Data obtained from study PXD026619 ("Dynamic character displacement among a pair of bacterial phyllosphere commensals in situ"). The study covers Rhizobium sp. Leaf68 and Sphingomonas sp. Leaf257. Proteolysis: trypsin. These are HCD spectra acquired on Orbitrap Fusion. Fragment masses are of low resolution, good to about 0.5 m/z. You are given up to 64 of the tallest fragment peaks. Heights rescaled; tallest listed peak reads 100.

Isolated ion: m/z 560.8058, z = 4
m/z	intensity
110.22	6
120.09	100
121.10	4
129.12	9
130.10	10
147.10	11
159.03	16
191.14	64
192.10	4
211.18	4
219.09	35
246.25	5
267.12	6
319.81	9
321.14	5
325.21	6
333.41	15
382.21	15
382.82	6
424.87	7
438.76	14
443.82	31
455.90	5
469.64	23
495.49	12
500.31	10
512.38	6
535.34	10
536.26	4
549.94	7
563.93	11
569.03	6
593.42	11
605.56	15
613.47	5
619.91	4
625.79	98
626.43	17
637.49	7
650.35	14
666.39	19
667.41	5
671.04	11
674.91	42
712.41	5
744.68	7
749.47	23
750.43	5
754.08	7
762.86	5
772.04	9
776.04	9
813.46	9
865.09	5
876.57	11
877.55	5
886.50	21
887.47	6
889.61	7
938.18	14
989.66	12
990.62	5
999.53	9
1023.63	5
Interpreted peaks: 147.10 is y1 +K; 333.41 is y2 +W; 535.34 is y4 +TT; 650.35 is y5 +D; 749.47 is y6 +V; 886.50 is y7 +H; 443.82 is y7^2; 999.53 is y8 +L; 500.31 is y8^2; 605.56 is y10^2 +PL; 776.04 is y13^2 +PPF; 889.61 is y15^2 +AR; 593.42 is y15^3; 938.18 is y16^2 +P; 625.79 is y16^3; 674.91 is y17^3 +F; 219.09 is b2 +AF; 129.12 is y1-18; 130.10 is y1-17; 191.14 is a2; 120.09 is F immonium; 159.03 is W immonium; 536.26 is y4 iso1; 750.43 is y6 iso1; 887.47 is y7 iso1
Possible sequences:
1) AFFPARPPFPLLHVDTTWK (prob. 99%)
Modified residues: none
Share of listed intensity explained: 65%
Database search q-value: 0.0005
Stretches of unproven order: A1-F2, A5-R6, P7-F9, P10-L11